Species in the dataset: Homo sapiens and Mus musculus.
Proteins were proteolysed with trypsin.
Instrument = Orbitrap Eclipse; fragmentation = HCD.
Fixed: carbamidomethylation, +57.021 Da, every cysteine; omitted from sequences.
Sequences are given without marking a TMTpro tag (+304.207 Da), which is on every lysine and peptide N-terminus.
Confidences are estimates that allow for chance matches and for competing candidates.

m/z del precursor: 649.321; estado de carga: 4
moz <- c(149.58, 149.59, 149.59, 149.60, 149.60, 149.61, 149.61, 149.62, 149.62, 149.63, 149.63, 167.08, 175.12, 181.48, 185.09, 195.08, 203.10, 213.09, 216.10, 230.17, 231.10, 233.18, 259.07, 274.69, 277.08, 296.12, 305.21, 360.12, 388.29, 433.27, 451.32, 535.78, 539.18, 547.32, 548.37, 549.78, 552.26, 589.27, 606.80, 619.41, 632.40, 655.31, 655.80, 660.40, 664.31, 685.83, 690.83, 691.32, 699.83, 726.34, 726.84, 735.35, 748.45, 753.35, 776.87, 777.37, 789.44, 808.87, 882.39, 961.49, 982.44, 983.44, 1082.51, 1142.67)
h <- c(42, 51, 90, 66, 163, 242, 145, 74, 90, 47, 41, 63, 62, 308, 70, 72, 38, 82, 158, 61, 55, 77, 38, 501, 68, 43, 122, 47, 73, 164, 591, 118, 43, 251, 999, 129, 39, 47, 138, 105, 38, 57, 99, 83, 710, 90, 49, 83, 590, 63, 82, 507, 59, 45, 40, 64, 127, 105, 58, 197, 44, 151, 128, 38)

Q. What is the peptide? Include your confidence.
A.
1. QNLEGDHNDAAM(+15.99)ETEAPK [secure]

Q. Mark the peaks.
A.
203.10 int ET-28
213.09 int ET-18
231.10 int ET
259.07 int M(+15.99)E-18
274.69 y2(2+)
277.08 int M(+15.99)E
305.21 whole tag
433.27 b1
451.32 y1
547.32 b2
548.37 y2
549.78 b7(2+)
606.80 b8(2+)
619.41 y3
632.40 a3
655.31 b9-18(2+)
655.80 b9-17(2+)
660.40 b3
664.31 b9(2+)
690.83 b10-18(2+)
691.32 b10-17(2+)
699.83 b10(2+)
726.34 b11-18(2+)
726.84 b11-17(2+)
735.35 b11(2+)
748.45 y4
789.44 b4
808.87 b12(2+)
961.49 b6

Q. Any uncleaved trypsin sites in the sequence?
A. It has none.

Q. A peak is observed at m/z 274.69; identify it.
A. The signal at m/z 274.69 corresponds to y2(2+), namely the last 2 residues (PK), charge 2+.